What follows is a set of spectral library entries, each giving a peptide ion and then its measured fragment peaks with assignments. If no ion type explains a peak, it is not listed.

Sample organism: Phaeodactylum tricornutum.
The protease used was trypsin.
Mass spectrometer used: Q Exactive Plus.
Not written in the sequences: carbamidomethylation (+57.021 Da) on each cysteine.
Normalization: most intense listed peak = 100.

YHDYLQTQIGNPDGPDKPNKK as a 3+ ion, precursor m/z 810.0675
171.112 24 int(IG)
185.091 12 int(PD-28)
212.101 18 int(NP)
213.086 17 int(PD)
230.113 25 int(QT)
242.148 18 int(LQ)
270.106 19 int(PDG)
273.133 24 a_2
279.096 16 int(DY)
301.127 100 b_2
340.196 14 int(KPN)
416.153 46 b_3
442.250 28 y_8^2+
452.200 21 b_7-18^2+
461.209 16 b_7^2+
468.290 11 y_4-18
482.189 14 int(PDGPD)
486.301 52 y_4
516.229 11 b_8-18^2+
516.728 13 b_8-17^2+
548.288 39 y_10^2+
579.214 22 b_4
596.799 11 y_11-17^2+
610.278 32 b_10^2+
614.395 42 y_5
692.299 37 b_5
820.354 38 b_6
826.475 19 y_7
860.429 12 y_16-17^2+
883.498 59 y_8
903.392 19 b_7-18
921.408 19 b_7
998.519 15 y_9
1049.469 40 b_8
1095.580 53 y_10
1162.543 23 b_9
1249.616 16 y_12-17
1266.634 32 y_12
Certainty: 99%

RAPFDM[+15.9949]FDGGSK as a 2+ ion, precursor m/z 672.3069
112.087 7 imm. R-17
120.080 15 imm. F
129.102 47 y_1-18
130.086 16 y_1-17
147.112 27 y_1
216.133 7 y_2-18
228.147 7 b_2
234.143 13 y_2
291.166 7 y_3
348.186 37 y_4
463.212 5 y_5
570.266 4 b_5-17
587.290 29 b_5
610.280 4 y_6
640.304 100 prec-64^2+
663.290 7 prec-18^2+
670.327 5 b_6-64
693.313 8 y_7-64
932.419 21 b_8-64
996.425 9 b_8
1046.466 7 b_10-64
Certainty: 99%

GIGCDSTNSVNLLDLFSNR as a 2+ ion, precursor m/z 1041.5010
143.118 26 a_2
158.092 7 y_1-17
171.112 15 b_2
175.119 42 y_1
200.140 5 a_3
201.123 7 int(LD-28)
218.059 15 int(GC)
228.134 17 b_3
229.117 6 int(LD)
276.064 5 int(CD)
289.162 6 y_2
333.085 34 int(GCD)
376.193 56 y_3
503.189 5 b_5
523.262 57 y_4
636.344 90 y_5
751.370 82 y_6
864.458 61 y_7
977.540 41 y_8
1074.560 13 y_9-17
1091.583 100 y_9
1190.653 41 y_10
1277.682 58 y_11
1374.690 6 y_12-17
1391.724 50 y_12
1492.764 37 y_13
1579.802 30 y_14
Certainty: 99%